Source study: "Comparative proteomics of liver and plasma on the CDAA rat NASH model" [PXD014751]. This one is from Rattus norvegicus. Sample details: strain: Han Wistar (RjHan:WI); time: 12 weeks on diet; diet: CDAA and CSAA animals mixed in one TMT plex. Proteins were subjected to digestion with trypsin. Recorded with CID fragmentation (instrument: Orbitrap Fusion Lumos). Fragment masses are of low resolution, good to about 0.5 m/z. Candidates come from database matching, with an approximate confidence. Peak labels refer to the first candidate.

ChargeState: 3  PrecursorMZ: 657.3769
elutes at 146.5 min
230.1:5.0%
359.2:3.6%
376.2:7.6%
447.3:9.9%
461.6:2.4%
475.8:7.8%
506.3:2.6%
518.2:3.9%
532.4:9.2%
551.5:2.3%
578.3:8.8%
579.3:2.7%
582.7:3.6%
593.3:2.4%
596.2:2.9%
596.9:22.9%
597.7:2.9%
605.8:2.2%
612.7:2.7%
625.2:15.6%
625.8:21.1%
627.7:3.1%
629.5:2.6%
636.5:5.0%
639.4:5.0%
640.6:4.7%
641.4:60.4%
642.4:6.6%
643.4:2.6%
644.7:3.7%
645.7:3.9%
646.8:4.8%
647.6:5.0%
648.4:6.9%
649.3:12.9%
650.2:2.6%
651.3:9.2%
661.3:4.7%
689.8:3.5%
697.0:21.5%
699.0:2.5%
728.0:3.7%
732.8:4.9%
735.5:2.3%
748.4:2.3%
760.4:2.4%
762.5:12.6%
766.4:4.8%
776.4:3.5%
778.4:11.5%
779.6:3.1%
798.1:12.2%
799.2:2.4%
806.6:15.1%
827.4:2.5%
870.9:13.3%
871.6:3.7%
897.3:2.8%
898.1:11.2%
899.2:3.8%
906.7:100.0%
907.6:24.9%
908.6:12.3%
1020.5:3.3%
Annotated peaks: y(1)+ (376.2) | y(2)+ (447.3) | y(3)+ (578.3) | y(4)+ (649.3) | y(5)+ (778.4) | y(7)+ (1020.5) | y(10)++ (806.6) | b(2)+ (506.3) | b(3)+ (593.3) | b(5)++ (532.4) | b(6)++ (596.9) | b(8)++ (697.0) | b(9)++ (762.5) | b(10)++ (798.1) | p-H2O+++ (651.3) | y(3)+ isotope (579.3) | y(4)+ isotope (650.2) | y(5)+ isotope (779.6)
Top hit: (tmt)-EFSK(tmt)LEEAMAK(tmt)
Chance of being right: 99%
Chemical formula: C80[13C]12H151N16[15N]3O25S
Error: -3.8 ppm
Explained intensity: 30%
Cleavages seen: 10 of 10
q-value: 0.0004
Taxon: Rattus norvegicus
Stretches of unproven order: none